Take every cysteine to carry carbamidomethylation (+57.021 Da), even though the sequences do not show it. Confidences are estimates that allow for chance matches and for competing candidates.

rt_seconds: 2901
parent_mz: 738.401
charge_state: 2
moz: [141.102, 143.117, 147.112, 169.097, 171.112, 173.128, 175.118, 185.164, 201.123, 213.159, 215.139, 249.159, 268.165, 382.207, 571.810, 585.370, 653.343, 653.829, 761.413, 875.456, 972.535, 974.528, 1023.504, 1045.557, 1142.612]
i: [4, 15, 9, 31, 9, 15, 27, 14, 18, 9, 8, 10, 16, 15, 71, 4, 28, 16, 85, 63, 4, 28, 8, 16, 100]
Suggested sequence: GIYPAVNPLTSTSR
Reliability: probable
Modified residues: none | Share of listed intensity explained: 83% | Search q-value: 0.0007 | Measured neutral mass: 1474.787 Da
Peak labels: y11 1142.612; y7 761.413; y11 2+ 571.810; y8 875.456; int(PA) 169.097; y12 2+ 653.343; y9 974.528; y1 175.118; int(PAV) 268.165; y10 1045.557; a2 143.117; int(PAVN) 382.207; b2 171.112; int(LT) 215.139; int(PA-CO) 141.102

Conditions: Digested with trypsin. Run on Q Exactive HF.